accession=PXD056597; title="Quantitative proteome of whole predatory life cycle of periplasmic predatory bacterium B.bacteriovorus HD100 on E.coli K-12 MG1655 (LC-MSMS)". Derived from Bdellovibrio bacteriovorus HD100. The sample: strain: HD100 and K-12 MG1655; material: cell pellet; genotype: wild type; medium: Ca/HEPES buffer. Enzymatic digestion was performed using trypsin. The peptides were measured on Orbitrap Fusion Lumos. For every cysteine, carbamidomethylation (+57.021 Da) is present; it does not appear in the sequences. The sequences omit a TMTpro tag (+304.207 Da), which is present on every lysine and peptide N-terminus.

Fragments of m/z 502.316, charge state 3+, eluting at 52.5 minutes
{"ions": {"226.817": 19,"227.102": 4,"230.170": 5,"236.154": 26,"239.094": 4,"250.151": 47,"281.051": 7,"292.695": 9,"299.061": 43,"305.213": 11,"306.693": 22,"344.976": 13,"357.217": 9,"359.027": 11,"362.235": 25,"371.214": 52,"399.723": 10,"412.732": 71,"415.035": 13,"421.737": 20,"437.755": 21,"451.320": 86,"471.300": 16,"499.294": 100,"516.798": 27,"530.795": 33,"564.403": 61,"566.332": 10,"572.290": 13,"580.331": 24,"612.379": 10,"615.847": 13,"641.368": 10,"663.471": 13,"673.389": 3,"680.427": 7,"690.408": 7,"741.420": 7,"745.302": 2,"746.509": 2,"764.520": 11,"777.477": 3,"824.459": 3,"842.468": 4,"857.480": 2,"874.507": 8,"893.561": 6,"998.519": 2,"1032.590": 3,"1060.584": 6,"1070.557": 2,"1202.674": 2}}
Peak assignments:
| m/z | ion |
|---|---|
| 250.15 | b2++ |
| 305.21 | whole tag |
| 306.69 | b3++ |
| 362.24 | b1+ |
| 371.21 | b4++ |
| 412.73 | b5-H2O++ |
| 421.74 | b5++ |
| 451.32 | y1+ |
| 471.30 | a2+ |
| 499.29 | b2+ |
| 564.40 | y2+ |
| 612.38 | b3+ |
| 663.47 | y3+ |
| 741.42 | b4+ |
| 746.51 | y4-H2O+ |
| 764.52 | y4+ |
| 824.46 | b5-H2O+ |
| 842.47 | b5+ |
| 893.56 | y5+ |
Proposed peptide: GHLETVIK (confident)
Mods: only the fixed ones
Chemical formula: C56[13C]14H119N13[15N]4O18
Calculated monoisotopic mass: 1503.9270 Da
Matched intensity: 60%
Backbone bonds with an ion: 7 of 7
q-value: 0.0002
Measured neutral mass: 1503.926 Da
Residues whose order the peaks leave open: none